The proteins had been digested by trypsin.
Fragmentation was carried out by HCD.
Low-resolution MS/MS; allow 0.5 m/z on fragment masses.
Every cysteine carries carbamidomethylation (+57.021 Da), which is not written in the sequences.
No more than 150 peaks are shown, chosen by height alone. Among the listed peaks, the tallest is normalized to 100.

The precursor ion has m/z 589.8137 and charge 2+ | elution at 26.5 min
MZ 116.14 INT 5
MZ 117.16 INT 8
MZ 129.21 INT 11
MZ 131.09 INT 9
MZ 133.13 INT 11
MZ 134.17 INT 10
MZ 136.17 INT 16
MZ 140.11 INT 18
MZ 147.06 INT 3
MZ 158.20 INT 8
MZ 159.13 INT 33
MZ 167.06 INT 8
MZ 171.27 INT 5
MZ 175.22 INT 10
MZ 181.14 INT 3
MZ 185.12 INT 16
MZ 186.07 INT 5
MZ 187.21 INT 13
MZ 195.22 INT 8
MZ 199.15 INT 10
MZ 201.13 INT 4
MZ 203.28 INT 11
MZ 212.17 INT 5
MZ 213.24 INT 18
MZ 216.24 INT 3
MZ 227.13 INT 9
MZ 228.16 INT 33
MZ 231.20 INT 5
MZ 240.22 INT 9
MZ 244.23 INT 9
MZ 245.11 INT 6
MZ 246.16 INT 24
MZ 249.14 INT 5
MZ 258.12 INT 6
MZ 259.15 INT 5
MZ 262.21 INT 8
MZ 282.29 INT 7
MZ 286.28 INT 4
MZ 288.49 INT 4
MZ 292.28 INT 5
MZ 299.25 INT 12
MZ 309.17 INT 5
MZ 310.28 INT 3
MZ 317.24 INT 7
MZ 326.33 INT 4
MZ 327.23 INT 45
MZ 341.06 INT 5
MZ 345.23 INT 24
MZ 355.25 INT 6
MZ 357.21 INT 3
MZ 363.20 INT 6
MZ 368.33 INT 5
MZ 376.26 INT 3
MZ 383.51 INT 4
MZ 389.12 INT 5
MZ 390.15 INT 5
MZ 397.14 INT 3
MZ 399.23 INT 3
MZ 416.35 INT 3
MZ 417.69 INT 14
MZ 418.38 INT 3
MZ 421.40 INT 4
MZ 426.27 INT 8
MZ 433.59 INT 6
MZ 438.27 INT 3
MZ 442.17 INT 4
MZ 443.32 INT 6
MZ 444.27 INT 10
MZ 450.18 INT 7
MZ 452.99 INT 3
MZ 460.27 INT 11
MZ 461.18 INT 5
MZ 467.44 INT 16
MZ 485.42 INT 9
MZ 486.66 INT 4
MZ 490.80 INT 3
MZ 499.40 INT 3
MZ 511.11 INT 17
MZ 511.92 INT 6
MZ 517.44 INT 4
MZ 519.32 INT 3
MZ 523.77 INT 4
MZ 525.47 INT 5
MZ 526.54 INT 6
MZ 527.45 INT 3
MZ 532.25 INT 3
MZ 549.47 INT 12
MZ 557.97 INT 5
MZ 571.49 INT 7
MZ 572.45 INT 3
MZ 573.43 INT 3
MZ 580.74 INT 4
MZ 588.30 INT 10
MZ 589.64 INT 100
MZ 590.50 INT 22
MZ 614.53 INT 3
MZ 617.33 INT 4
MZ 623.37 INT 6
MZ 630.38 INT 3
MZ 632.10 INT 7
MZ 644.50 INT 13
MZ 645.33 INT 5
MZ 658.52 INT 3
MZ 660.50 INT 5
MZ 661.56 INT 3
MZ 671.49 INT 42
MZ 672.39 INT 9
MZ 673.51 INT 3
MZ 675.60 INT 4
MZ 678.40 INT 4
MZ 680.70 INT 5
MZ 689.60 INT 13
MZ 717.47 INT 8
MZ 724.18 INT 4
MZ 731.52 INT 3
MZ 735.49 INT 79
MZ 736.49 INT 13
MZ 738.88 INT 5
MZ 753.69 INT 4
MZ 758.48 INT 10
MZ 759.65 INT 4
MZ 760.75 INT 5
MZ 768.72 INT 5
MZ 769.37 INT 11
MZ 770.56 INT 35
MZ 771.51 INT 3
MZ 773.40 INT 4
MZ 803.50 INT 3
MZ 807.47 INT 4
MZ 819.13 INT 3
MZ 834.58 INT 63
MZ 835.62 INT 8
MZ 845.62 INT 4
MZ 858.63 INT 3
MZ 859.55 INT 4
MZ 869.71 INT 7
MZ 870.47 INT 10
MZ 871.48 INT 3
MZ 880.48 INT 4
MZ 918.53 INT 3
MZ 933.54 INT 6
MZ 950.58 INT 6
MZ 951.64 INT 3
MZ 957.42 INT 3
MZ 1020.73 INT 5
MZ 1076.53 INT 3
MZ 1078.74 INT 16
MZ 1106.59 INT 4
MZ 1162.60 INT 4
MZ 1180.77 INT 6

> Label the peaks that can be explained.
y1	175.22
y3	450.18
y4	549.47
y5	678.40
y6	735.49
y7	834.58
y8	933.54
y8++	467.44
y9++	511.11
b2	159.13
b3	246.16
b4	345.23
b5	444.27
b7	630.38
y1-NH3	158.20
y2-NH3	286.28
y5-H2O	660.50
y6-H2O	717.47
b3-H2O	228.16
b4-H2O	327.23
b5-H2O	426.27
a2	131.09
a4	317.24
y6 13C	736.49
y7 13C	835.62

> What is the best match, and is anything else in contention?
SASVVGEVM(ox)KR
Estimated confidence: 0.99
Also possible: none

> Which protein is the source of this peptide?
DNA gyrase subunit A (gyrA, Q9RT53), residues 62 to 72.

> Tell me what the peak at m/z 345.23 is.
m/z 345.23 corresponds to b4, i.e. the first 4 residues (SASV), charge 1+.